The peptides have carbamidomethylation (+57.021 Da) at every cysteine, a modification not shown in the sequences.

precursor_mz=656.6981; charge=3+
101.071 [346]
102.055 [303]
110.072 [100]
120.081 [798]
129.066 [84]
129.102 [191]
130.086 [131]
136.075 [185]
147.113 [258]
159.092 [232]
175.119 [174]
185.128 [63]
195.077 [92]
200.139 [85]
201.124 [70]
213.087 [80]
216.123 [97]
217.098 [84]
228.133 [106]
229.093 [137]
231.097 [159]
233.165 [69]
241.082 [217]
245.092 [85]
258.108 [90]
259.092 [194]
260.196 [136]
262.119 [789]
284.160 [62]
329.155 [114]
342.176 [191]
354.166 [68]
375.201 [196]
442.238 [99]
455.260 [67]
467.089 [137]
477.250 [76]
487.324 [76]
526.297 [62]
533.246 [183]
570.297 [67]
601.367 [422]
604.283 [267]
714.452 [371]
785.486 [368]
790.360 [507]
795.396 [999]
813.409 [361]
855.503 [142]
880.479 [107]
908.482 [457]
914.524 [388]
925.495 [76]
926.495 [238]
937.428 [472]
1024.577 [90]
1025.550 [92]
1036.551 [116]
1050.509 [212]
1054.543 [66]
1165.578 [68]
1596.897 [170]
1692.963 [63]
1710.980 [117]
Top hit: EEIIRGDIQEAINNLLK, almost certain, 99%
Modified residues: none
Monoisotopic mass: 1967.0688 Da
Backbone bonds with an ion: 11 of 16
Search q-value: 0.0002
Source protein: Xin actin-binding repeat-containing 2a (xirp2a, F8W4U4)
Measured neutral mass: 1967.072 Da
Residues whose order the peaks leave open: I4-D7, N14-L15
Interpreted peaks: 147.113 -> y1+, 260.196 -> y2+, 487.324 -> y4+, 601.367 -> y5+, 714.452 -> y6+, 785.486 -> y7+, 914.524 -> y8+, 1596.897 -> y14+, 855.503 -> y15++, 259.092 -> b2+, 813.409 -> b7+, 926.495 -> b8+, 1054.543 -> b9+, 129.102 -> y1-H2O+, 130.086 -> y1-NH3+, 1024.577 -> y9-H2O+, 1025.550 -> y9-NH3+, 1692.963 -> y15-NH3+, 241.082 -> b2-H2O+, 354.166 -> b3-H2O+, 795.396 -> b7-H2O+, 908.482 -> b8-H2O+, 1036.551 -> b9-H2O+, 1165.578 -> b10-H2O+, 102.055 -> a1+, 231.097 -> a2+, 185.128 -> int. AI, 200.139 -> int. IN-CO, 228.133 -> int. IN, 229.093 -> int. NN, 258.108 -> int. QE, 329.155 -> int. RGD, 342.176 -> int. INN, 442.238 -> int. IRGD, 455.260 -> int. INNL, 101.071 -> immonium Q

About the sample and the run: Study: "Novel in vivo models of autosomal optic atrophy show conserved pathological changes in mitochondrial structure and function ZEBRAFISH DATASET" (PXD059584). Sample origin: Danio rerio. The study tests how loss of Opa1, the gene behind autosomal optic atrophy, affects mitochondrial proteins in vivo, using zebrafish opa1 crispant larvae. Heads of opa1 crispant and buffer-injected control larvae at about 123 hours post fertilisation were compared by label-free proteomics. Conditions of this sample: material: larval heads. Proteolysis was carried out with trypsin. The mass spectrometer was Q Exactive. The peak lists were processed by MaxQuant, which moves fragments of known charge to their 1+ m/z.